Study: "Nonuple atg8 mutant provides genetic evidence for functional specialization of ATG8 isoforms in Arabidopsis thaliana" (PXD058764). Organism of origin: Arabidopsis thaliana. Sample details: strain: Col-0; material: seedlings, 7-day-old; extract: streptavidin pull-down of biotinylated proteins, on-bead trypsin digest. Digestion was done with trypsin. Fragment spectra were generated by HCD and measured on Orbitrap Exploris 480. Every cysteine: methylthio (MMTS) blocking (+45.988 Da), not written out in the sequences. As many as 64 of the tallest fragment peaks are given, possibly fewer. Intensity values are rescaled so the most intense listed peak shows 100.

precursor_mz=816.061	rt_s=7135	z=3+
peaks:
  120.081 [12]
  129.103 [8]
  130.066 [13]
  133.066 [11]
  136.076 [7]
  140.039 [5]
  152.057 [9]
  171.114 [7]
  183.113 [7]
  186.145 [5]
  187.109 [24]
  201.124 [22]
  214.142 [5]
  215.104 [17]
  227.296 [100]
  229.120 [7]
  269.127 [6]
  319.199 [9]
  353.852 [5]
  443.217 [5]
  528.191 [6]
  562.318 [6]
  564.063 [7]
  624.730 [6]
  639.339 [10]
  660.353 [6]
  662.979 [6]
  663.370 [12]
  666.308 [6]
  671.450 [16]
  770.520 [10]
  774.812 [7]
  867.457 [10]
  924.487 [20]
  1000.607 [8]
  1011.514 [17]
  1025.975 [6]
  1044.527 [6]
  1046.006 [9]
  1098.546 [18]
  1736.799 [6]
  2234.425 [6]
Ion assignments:
y3 +ATK: 319.199
y6 +SGV: 562.318
y7 +T: 663.370
y9 +GF: 867.457
y10 +G: 924.487
y11 +S: 1011.514
y12 +S: 1098.546
b2 +DV: 215.104
b4 +LD: 443.217
y1-H2O: 129.103
y4-NH3^2: 201.124
b6-H2O: 639.339
a2: 187.109
imm(F): 120.081
Proposed peptide: DVLDTLGSSMTDLSSGGFTSGVATK 0.90
Elemental formula: C102H168N26O41S
Matched intensity: 39%
Backbone bonds with an ion: 9 of 24
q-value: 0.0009
Measured neutral mass: 2445.161 Da
Residues the ladder does not order: D1-V2, L3-D4, T5-L13, G17-F18, S20-V22, A23-K25